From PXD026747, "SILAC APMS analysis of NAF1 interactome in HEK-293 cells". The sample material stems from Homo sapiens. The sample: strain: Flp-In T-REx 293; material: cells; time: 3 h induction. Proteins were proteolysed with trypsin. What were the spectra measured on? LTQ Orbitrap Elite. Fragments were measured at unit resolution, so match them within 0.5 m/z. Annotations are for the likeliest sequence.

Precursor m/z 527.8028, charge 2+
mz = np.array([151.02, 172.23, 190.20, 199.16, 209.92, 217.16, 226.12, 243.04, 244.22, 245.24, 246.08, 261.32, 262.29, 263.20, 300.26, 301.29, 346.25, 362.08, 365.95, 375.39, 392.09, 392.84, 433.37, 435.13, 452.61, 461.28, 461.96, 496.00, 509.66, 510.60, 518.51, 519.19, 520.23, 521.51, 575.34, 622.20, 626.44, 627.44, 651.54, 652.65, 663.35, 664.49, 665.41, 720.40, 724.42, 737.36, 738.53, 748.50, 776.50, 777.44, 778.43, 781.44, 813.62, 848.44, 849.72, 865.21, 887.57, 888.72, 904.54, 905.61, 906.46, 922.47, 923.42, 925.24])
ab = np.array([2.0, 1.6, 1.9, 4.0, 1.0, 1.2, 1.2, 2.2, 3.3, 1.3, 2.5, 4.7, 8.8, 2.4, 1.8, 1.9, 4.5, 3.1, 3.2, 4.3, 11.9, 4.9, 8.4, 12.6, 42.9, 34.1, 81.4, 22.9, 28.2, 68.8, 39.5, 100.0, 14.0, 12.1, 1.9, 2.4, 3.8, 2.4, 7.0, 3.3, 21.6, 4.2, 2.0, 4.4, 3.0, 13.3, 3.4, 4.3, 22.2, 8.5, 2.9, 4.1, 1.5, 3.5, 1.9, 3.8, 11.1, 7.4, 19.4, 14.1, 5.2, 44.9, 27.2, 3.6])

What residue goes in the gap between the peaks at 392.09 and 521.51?
The step is 129.42; glutamate (E) has residue mass 129.04 and matches it.

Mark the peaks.
151.02 -> y1+ | 262.29 -> y2-NH3+ | 375.39 -> y3-NH3+ | 392.09 -> y3+ | 433.37 -> y7++ | 461.96 -> y8++ | 519.19 -> parent-H2O++ | 521.51 -> y4+ | 663.35 -> b6+ | 664.49 -> b6+ isotope | 720.40 -> y6-NH3+ | 737.36 -> y6+ | 738.53 -> y6+ isotope | 748.50 -> a7+ | 776.50 -> b7+ | 777.44 -> b7+ isotope | 848.44 -> y7-NH3+ | 887.57 -> b8-NH3+ | 888.72 -> b8-NH3+ isotope | 904.54 -> b8+ | 905.61 -> b8+ isotope | 922.47 -> y8+ | 923.42 -> y8+ isotope

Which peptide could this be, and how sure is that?
1. K[Label:2H(4)]GQSEEIQK[Label:2H(4)], probability 0.99